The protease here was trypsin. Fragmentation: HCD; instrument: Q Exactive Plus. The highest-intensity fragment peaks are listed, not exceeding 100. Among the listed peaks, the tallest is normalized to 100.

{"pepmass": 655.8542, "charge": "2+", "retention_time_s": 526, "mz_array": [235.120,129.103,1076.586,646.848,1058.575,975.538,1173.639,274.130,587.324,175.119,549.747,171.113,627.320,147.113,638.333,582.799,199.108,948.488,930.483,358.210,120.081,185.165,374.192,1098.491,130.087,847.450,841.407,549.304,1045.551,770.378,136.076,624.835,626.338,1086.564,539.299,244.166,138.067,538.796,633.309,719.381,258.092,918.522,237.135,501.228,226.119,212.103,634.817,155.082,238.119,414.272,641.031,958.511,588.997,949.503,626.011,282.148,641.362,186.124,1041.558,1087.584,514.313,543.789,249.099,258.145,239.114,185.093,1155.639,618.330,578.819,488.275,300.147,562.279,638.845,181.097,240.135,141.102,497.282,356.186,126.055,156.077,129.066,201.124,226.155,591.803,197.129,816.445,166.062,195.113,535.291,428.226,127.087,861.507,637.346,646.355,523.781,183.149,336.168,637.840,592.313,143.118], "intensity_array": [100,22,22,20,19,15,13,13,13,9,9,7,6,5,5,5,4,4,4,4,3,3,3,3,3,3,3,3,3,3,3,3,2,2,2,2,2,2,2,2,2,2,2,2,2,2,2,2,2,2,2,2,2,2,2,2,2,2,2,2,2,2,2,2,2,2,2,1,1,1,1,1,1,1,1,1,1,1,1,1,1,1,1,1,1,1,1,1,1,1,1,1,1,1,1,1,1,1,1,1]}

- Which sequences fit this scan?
  HPTGGSFIRPNK
Certainty: 99%

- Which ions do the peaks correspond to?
    120.08 immonium F
  129.10 y_1-H2O
  130.09 y_1-NH3
  147.11 y_1
  171.11 internal PT-CO
  181.10 internal PT-H2O
  199.11 internal PT
  212.10 internal PN
  235.12 b_2
  336.17 b_3
  358.21 y_3
  488.28 y_9 2+
  497.28 y_4-NH3
  514.31 y_4
  538.80 y_10 2+
  539.30 y_10 2+ iso1
  578.82 y_11-NH3 2+
  582.80 b_11 2+
  587.32 y_11 2+
  646.85 p-H2O 2+
  861.51 y_7
  918.52 y_8
  958.51 y_9-NH3
  975.54 y_9
  1058.58 y_10-H2O
  1076.59 y_10
  1155.64 y_11-H2O
  1173.64 y_11

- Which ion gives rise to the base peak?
  It is b_2 at m/z 235.120: the first 2 residues (HP), charge 1+.